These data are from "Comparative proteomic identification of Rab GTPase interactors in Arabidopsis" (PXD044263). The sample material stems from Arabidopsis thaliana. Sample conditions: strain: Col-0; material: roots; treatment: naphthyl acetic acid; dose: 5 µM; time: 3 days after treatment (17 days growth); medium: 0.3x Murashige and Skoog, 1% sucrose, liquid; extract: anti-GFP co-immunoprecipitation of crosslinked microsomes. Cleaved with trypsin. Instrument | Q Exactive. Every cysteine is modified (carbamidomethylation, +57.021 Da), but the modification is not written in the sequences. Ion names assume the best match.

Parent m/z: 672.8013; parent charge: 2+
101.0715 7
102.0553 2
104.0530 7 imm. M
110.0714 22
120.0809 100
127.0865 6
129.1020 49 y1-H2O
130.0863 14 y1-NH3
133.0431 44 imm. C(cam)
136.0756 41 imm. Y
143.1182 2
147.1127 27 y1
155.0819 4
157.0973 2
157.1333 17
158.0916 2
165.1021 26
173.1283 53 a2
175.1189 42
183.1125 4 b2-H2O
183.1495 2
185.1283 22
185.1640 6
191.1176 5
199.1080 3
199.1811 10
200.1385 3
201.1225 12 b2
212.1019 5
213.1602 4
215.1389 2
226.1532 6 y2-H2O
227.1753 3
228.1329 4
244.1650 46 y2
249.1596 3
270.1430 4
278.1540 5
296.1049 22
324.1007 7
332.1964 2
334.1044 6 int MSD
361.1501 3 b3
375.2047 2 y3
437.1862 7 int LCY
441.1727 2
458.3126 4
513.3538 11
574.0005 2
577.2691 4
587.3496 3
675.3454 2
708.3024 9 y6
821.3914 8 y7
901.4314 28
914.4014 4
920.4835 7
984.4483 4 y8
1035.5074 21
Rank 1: SLCYLMSDMPK
Match probability: 99%
Alternative assignments: none in contention
Modifications: only the fixed ones
Chemical formula: C57H93N13O18S3
Theoretical neutral mass: 1343.5924 Da
Precursor error: -3.2 ppm
Share of listed intensity explained: 45%
Bond coverage: 7 of 10
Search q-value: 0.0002